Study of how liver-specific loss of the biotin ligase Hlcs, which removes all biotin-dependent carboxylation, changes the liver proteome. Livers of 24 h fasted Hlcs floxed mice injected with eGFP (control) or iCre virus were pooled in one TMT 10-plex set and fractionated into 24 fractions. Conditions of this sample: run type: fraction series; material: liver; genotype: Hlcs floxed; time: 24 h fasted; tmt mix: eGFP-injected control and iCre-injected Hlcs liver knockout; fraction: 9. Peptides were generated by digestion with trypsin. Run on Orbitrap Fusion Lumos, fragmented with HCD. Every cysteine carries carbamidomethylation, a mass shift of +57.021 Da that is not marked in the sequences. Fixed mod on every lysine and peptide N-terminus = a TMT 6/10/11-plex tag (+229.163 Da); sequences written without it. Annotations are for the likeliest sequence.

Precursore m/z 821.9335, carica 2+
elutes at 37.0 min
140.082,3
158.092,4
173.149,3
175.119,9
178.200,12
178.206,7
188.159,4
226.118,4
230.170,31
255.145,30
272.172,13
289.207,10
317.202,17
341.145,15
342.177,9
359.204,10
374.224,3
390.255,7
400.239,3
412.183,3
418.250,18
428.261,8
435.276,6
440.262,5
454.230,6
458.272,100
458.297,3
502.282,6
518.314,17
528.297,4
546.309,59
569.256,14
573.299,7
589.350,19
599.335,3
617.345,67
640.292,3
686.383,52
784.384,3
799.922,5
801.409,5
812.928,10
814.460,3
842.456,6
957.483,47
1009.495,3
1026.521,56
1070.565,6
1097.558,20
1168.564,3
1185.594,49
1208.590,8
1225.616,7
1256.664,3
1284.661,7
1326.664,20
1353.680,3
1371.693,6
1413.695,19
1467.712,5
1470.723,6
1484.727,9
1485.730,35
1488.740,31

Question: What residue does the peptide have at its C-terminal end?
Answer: It is arginine (R).

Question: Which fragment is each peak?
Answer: y(1)-NH3 (158.092) | y(1) (175.119) | int. PQ (226.118) | intact tag (230.170) | y(2)-NH3 (255.145) | y(2) (272.172) | a(1) (289.207) | b(1) (317.202) | int. PQD (341.145) | y(3)-NH3 (342.177) | y(3) (359.204) | a(2) (390.255) | b(2)-H2O (400.239) | int. APQD (412.183) | b(2) (418.250) | y(4)-H2O (440.262) | int. PQDI (454.230) | y(4) (458.272) | a(3) (518.314) | b(3)-H2O (528.297) | b(3) (546.309) | int. PQDID (569.256) | y(5) (573.299) | a(4) (589.350) | b(4)-H2O (599.335) | b(4) (617.345) | y(6) (686.383) | y(7)-NH3 (784.384) | y(7) (801.409) | precursor-H2O^2+ (812.928) | a(6) (814.460) | b(6) (842.456) | b(7) (957.483) | y(9)-NH3 (1009.495) | y(9) (1026.521) | b(8) (1070.565) | y(10) (1097.558) | b(9)-NH3 (1168.564) | b(9) (1185.594) | y(11)-NH3 (1208.590) | y(11) (1225.616) | a(10) (1256.664) | b(10) (1284.661) | y(12) (1326.664) | b(11)-H2O (1353.680) | b(11) (1371.693)

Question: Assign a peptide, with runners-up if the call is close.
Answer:
* STQAPQDIDVSPR (99%)

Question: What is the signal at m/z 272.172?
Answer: mz=272.172; ion=y(2); description=the last 2 residues (PR), charge 1+

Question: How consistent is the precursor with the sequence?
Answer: The error is 0.0 ppm relative to the theoretical m/z of 821.9335.

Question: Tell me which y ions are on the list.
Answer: y1, y2, y3, y4, y5, y6, y7, y9, y10, y11 and y12.

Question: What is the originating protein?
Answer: Cytochrome P450 2A5 (Cyp2a5, P20852), residues 464 to 476.